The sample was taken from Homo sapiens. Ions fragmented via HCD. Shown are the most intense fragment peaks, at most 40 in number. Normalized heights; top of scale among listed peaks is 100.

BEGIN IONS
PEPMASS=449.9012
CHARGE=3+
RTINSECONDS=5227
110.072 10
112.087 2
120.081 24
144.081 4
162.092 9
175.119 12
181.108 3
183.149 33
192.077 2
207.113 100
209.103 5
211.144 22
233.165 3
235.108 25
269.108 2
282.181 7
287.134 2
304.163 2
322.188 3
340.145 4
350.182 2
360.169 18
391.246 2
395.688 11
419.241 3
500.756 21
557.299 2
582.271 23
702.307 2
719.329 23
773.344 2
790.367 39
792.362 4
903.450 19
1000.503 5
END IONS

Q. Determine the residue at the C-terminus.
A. Arginine (R)

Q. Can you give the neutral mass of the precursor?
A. The expression (m/z − 1.00728) × 3 evaluates to 1346.682 Da.

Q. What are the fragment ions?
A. 175.119 = y1 | 304.163 = y2 | 582.271 = y4 | 719.329 = y5 | 360.169 = y5(2+) | 790.367 = y6 | 395.688 = y6(2+) | 903.450 = y7 | 1000.503 = y8 | 500.756 = y8(2+) | 557.299 = y9(2+) | 235.108 = b2 | 287.134 = y2-NH3 | 702.307 = y5-NH3 | 773.344 = y6-NH3 | 207.113 = a2 | 181.108 = AH-CO internal | 183.149 = LP-CO internal | 209.103 = AH internal | 211.144 = LP internal | 269.108 = HM internal | 282.181 = PLA internal | 322.188 = LAH internal | 340.145 = AHM internal | 419.241 = PLAH internal | 110.072 = immonium H | 112.087 = immonium R-NH3 | 120.081 = immonium F

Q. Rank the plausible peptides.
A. SFLPLAHMFER 0.99

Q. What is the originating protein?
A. Long-chain-fatty-acid--CoA ligase 1 (ACSL1, P33121), residues 318 to 328; it is shared, with other genes numbering 1.

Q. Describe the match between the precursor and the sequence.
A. A theoretical m/z of 449.9008 puts the error at +0.9 ppm.

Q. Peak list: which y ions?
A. y1, y2, y4, y5, y6, y7, y8 and y9.

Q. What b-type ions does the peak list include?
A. b2.